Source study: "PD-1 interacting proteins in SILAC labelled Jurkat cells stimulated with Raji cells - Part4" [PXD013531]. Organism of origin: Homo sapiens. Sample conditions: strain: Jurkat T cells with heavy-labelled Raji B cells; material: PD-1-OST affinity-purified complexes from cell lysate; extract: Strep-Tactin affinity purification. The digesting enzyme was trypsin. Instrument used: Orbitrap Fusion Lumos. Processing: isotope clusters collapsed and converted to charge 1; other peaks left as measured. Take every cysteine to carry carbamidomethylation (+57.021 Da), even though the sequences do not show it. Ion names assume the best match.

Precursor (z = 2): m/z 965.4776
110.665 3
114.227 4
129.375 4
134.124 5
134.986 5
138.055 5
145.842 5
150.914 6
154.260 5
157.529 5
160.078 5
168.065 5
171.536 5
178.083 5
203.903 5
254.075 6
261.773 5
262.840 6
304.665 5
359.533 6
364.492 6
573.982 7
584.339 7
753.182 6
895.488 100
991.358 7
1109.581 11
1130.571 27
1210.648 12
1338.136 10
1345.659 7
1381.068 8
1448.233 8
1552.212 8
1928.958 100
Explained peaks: y6 = 584.339, y9 +PVD = 895.488, y11 +DV = 1109.581, y12 +T = 1210.648
Best match: GLLSDSM[+15.9949]TDVPVDTGVAAR[+10.0083]
How sure: low, 60%